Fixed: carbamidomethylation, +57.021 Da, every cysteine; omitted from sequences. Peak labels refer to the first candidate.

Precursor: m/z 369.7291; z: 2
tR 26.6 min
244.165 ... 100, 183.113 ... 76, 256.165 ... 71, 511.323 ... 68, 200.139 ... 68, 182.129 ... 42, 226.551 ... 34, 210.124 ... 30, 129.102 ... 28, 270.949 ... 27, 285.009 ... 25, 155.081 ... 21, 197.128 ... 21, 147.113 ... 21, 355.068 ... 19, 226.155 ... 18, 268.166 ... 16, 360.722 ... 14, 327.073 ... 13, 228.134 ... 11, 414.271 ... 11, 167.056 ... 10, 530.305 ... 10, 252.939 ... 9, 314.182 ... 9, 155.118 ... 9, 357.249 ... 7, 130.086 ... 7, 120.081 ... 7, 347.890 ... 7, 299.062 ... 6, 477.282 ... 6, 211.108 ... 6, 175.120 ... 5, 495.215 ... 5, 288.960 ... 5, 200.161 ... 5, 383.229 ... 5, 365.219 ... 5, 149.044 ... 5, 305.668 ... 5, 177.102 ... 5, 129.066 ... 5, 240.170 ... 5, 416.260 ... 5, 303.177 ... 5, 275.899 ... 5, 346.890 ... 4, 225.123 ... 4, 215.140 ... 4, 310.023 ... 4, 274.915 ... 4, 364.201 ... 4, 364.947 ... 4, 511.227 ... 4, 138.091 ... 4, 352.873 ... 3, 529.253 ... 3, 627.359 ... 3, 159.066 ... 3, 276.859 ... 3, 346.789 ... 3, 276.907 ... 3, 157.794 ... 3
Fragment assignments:
y(1)-H2O	129.102
y(1)-NH3	130.086
y(1)	147.113
int. PG	155.081
int. VP	197.128
a(2)	200.139
b(2)-H2O	210.124
b(2)-NH3	211.108
y(2)-H2O	226.155
b(2)	228.134
y(2)	244.165
y(5)++	256.165
int. PGL	268.166
y(3)	357.249
precursor-H2O++	360.722
b(4)-H2O	364.201
int. PGLP	365.219
y(4)	414.271
b(5)-H2O	477.282
y(5)	511.323
ID: QVPGLPK (prob. 99%)
Explained intensity: 56% | Cleavages seen: 5 of 6 | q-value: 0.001 | Observed mass: 737.444 Da | Order taken from the database: Q1-V2

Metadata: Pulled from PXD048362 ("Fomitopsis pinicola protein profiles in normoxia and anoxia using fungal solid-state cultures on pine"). The origin of the sample is Fomitopsis pinicola. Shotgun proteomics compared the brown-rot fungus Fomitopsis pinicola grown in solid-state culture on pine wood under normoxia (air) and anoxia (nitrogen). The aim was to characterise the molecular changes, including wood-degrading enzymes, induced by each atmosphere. Peptides were generated by digestion with trypsin. Acquisition was done on Orbitrap Exploris 480.